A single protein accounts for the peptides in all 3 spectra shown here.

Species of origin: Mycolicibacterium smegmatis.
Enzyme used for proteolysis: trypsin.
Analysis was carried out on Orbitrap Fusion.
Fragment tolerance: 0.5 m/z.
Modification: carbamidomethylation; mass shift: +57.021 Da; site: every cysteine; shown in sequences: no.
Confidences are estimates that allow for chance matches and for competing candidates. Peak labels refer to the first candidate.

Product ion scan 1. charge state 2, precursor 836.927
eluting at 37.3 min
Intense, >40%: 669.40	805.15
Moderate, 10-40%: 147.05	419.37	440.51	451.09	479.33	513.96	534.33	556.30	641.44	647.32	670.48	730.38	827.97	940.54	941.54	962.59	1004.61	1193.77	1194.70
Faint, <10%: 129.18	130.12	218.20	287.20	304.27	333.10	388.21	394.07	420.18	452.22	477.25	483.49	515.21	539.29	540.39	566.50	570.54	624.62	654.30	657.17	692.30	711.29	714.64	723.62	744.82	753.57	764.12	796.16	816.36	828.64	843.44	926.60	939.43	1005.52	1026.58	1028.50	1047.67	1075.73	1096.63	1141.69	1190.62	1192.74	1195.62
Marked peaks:
mz,ion
669.40,b5
641.44,a5
534.33,y6
556.30,b4
1004.61,y10
513.96,b8^2
647.32,y7
827.97,precursor-H2O^2
670.48,b5 13C
147.05,y1
419.37,b3
440.51,b7^2
333.10,y3
477.25,y5
1026.58,b8
129.18,y1-H2O
287.20,b2-NH3
1005.52,y10 13C
539.29,b4-NH3
304.27,b2
Putative IDs:
1. FRDHIPLM[Oxidation]IGGSGEK (confident, 99%)

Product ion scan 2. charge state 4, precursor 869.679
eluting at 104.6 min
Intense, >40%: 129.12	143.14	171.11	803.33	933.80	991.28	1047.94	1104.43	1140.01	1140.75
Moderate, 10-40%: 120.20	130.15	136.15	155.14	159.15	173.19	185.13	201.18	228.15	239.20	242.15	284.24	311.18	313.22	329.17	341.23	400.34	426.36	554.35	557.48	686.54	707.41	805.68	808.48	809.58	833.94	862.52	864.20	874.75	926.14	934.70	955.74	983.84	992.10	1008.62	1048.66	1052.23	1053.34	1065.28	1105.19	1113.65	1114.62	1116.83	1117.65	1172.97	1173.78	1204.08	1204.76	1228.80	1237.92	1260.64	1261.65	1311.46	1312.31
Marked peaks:
mz,ion
143.14,a2
129.12,y1-H2O
171.11,b2
933.80,b17^2
1052.23,y17^2
1311.46,y21^2
159.15,imm. W
1008.62,y25^3
955.74,y23^3 or y7
1113.65,y9
341.23,b4
1237.92,y20^2
313.22,a4
1260.64,y10
284.24,b3
136.15,imm. Y
1116.83,y18^2
926.14,y15^2
874.75,y21^3
1261.65,y10 13C
808.48,y6
1114.62,y9 13C
983.84,y16^2
557.48,y9^2
707.41,y5
1228.80,y20-H2O^2
426.36,a5
1172.97,y19^2 or b21-H2O^2
805.68,y13^2
120.20,imm. F
Putative IDs:
1. AVLGLGTGWFELEHDQLGYEFGTFTQRFEK (confident, 99%)

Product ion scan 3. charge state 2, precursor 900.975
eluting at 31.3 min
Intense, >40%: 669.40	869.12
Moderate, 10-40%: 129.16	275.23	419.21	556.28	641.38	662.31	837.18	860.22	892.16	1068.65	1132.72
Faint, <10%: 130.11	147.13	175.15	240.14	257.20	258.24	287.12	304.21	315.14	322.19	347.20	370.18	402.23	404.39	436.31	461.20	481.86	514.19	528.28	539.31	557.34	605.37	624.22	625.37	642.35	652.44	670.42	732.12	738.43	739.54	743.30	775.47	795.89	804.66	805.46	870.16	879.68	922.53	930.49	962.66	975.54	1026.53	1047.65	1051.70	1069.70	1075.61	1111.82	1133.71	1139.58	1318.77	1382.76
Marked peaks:
mz,ion
669.40,b5
641.38,a5
129.16,y1-H2O
1132.72,y11
556.28,b4
419.21,b3
892.16,precursor-H2O^2
275.23,y2
662.31,y7
670.42,b5 13C
1133.71,y11 13C
652.44,b5-NH3
922.53,y9
287.12,b2-NH3
539.31,b4-NH3
147.13,y1
775.47,y8
738.43,a6
461.20,y4
1382.76,y13
304.21,b2
402.23,b3-NH3
258.24,y2-NH3
1026.53,b8
605.37,y6
528.28,a4
257.20,y2-H2O
557.34,b4 13C
1139.58,b9
404.39,y3
Putative IDs:
1. FRDHIPLM[Oxidation]IGGSGEKK (confident, 99%)

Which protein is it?
Luciferase-like oxidoreductase (MSMEI_3535, I7FMR4).

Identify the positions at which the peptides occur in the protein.
AVLGLGTGWFELEHDQLGYEFGTFTQRFEK (108-137), FRDHIPLMIGGSGEK (172-186), FRDHIPLMIGGSGEKK (172-187).

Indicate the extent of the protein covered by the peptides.
15% of the protein: 46 of 309 residues.